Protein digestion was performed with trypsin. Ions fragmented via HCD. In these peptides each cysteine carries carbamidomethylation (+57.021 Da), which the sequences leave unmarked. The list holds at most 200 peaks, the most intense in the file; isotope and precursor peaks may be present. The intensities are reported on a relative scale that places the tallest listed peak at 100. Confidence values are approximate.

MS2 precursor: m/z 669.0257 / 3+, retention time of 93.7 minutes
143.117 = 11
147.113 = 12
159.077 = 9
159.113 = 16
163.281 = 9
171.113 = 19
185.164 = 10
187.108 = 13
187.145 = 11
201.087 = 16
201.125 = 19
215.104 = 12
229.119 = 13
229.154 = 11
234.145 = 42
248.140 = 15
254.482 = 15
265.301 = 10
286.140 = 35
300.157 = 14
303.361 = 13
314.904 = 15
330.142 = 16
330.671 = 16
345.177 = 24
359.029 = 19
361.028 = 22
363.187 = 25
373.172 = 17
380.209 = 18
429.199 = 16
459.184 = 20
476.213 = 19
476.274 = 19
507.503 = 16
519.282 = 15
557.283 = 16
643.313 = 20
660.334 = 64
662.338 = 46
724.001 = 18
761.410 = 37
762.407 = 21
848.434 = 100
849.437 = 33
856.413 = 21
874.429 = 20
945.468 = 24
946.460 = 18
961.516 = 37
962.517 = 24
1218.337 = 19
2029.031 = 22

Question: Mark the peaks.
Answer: 147.113 [y1]; 234.145 [y2]; 363.187 [y3]; 476.274 [y4]; 662.338 [y6]; 761.410 [y7]; 848.434 [y8]; 961.516 [y9]; 476.213 [b4]; 660.334 [b6]; 874.429 [b8]; 945.468 [b9]; 345.177 [y3-H2O]; 330.142 [b3-NH3]; 459.184 [b4-NH3]; 643.313 [b6-NH3]; 856.413 [b8-H2O]; 248.140 [a2]; 143.117 [int(AV-CO)]; 159.113 [int(SV-CO)]; 171.113 [int(AV)]; 187.108 [int(SV)]; 201.087 [int(AE)]; 201.125 [int(LS)]; 215.104 [int(VD)]; 229.119 [int(DI)]; 286.140 [int(AVD)]; 300.157 [int(ADI)]; 373.172 [int(SVAD)]; 429.199 [int(ADIE)]; 762.407 [y7 isotope]; 849.437 [y8 isotope]; 962.517 [y9 isotope]

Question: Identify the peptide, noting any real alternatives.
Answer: QFAEIAVDAVLSVADIESK, probability 99%

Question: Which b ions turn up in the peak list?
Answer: b4, b6, b8 and b9.